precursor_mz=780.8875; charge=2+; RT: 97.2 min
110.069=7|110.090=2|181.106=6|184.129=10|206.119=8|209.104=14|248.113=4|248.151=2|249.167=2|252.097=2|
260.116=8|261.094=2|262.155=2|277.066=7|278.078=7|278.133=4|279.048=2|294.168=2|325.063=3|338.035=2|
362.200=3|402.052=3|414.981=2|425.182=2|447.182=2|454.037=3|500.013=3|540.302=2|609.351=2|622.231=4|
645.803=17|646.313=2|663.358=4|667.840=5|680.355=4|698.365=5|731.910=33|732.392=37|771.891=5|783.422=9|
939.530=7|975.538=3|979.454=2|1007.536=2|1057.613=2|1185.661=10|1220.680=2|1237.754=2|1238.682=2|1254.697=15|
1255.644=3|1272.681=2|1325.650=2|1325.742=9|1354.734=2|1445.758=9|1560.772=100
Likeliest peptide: HAS[Phospho]FVRPPLNNTK
Confidence in the match: 99%
PTMs: phosphorylation on S3 | Molecular formula: C66H106N21O21P | Error: -0.3 ppm | Intensity explained: 21% | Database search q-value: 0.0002
Explained peaks:
110.069=7 imm. H|110.090=2 none|181.106=6 a2|184.129=10 none|206.119=8 none|209.104=14 b2|248.113=4 none|248.151=2 none|249.167=2 none|252.097=2 none|
260.116=8 none|261.094=2 none|262.155=2 none|277.066=7 none|278.078=7 none|278.133=4 none|279.048=2 none|294.168=2 none|325.063=3 none|338.035=2 none|
362.200=3 y3|402.052=3 none|414.981=2 none|425.182=2 b4-H3PO4|447.182=2 none|454.037=3 none|500.013=3 none|540.302=2 none|609.351=2 none|622.231=4 b5|
645.803=17 none|646.313=2 none|663.358=4 y12-H3PO4 2+|667.840=5 none|680.355=4 b6-H3PO4|698.365=5 none|731.910=33 none|732.392=37 none|771.891=5 none|783.422=9 y7|
939.530=7 y8|975.538=3 none|979.454=2 none|1007.536=2 none|1057.613=2 none|1185.661=10 y10|1220.680=2 none|1237.754=2 none|1238.682=2 none|1254.697=15 y11-H3PO4|
1255.644=3 none|1272.681=2 none|1325.650=2 none|1325.742=9 none|1354.734=2 none|1445.758=9 none|1560.772=100 none

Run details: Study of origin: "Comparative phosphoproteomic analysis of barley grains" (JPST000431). Recorded for this sample: organism: Hordeum vulgare; material: seed embryo; extract: phosphopeptide enrichment (HAMMOC). Protease used: trypsin. Data acquired on TripleTOF 5600.